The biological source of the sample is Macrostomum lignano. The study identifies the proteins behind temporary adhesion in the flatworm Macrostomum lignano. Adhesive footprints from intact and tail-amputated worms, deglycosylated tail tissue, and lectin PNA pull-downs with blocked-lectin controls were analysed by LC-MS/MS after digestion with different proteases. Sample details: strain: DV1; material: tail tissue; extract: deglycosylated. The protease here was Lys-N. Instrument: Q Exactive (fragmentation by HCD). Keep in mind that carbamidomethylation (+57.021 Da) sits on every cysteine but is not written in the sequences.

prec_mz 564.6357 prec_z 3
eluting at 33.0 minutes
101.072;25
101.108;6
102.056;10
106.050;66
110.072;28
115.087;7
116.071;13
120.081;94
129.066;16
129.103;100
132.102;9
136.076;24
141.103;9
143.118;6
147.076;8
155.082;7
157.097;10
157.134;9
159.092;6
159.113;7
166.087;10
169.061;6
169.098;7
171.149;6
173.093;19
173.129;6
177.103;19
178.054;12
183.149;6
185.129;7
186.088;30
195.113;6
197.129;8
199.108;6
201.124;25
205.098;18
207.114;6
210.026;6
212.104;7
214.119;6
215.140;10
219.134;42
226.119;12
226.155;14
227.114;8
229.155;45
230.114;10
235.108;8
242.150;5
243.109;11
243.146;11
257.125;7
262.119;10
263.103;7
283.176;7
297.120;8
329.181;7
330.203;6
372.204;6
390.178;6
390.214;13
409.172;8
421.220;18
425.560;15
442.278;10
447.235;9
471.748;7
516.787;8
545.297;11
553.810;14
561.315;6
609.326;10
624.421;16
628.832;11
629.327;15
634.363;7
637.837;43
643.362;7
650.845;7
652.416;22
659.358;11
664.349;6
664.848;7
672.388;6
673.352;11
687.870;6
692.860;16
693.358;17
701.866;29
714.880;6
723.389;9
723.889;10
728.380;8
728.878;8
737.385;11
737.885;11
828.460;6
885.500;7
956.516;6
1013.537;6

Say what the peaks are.
* 106.050 = y1+
* 219.134 = y2+
* 243.146 = b2+
* 390.214 = b3+
* 447.235 = b4+
* 672.388 = b6+
* 885.500 = b9+
* 516.787 = b10++
* 545.297 = b11++
* 609.326 = b12++
* 637.837 = b13++
* 673.352 = b14++
* 701.866 = b15++
* 737.385 = b16++
* 201.124 = y2-H2O+
* 329.181 = y4-H2O+
* 226.119 = b2-NH3+
* 372.204 = b3-H2O+
* 628.832 = b13-H2O++
* 629.327 = b13-NH3++
* 664.349 = b14-H2O++
* 664.848 = b14-NH3++
* 692.860 = b15-H2O++
* 693.358 = b15-NH3++
* 728.380 = b16-H2O++
* 728.878 = b16-NH3++
* 101.108 = a1+
* 186.088 = int. GAG
* 214.119 = int. GVG
* 242.150 = int. GAL
* 243.109 = int. GQG
* 257.125 = int. QGA
* 262.119 = int. GFG
* 283.176 = int. GPK
* 390.178 = int. GFGQ
* 101.072 = Q immonium
* 120.081 = F immonium
* 737.885 = b16++ M+1

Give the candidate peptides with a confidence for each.
1. KNFGPKGVGFGQGAGALS: 99%

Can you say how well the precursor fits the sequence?
The error is +3.6 ppm, given a calculated m/z of 564.6336.

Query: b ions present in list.
b2, b3, b4, b6, b9, b10, b11, b12, b13, b14, b15 and b16.